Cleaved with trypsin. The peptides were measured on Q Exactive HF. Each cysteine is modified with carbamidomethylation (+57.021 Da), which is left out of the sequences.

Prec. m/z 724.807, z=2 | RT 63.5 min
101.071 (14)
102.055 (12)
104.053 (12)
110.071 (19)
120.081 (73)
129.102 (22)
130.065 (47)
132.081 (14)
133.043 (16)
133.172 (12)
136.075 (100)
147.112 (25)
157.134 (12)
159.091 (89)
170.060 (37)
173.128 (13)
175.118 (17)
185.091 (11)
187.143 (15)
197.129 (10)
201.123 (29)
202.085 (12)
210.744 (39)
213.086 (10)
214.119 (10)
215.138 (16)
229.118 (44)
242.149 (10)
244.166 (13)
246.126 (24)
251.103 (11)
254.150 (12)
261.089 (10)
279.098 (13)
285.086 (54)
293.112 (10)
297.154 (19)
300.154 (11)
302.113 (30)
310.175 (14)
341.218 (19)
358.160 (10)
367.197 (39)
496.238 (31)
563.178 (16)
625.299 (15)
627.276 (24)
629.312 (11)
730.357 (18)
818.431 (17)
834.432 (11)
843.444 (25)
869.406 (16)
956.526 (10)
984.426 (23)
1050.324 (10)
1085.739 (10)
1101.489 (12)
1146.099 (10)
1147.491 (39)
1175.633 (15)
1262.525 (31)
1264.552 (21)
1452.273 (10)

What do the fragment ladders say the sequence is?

The precursor appears at m/z 724.807 with charge 2+; its neutral mass is 1447.599 Da.

y series | from C-terminus | start H2O + H+ (19.018):
y1 147.112: +128.094 = K
y2 310.175: +163.063 = Y
y3 367.197: +57.022 = G
y4 496.238: +129.041 = E
y5 627.276: +131.038 = M
y7 869.406: +242.130 = a mass that would fit E + L/I, or K + N
y8 984.426: +115.020 = D
y9 1147.491: +163.065 = Y
y10 1262.525: +115.034 = D
Going from the last y ion to the whole peptide (MH+): 186.08 = W

Reading, N- to C-terminus: WDYD(242.130 Da)MEGYK (unresolved stretches are given as masses).

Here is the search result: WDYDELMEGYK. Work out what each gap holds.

242.130 = EL (calculated 242.127)
Total: 1447.597 Da calculated, 1447.599 Da from the precursor.

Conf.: secure
Matched peaks:
| m/z | ion |
|---|---|
| 147.11 | y1 |
| 310.18 | y2 |
| 367.20 | y3 |
| 496.24 | y4 |
| 627.28 | y5 |
| 869.41 | y7 |
| 984.43 | y8 |
| 1147.49 | y9 |
| 1262.53 | y10 |
| 302.11 | b2 |
| 129.10 | y1-H2O |
| 358.16 | internal DEL |
| 102.06 | immonium E |
| 104.05 | immonium M |
| 136.08 | immonium Y |
| 159.09 | immonium W |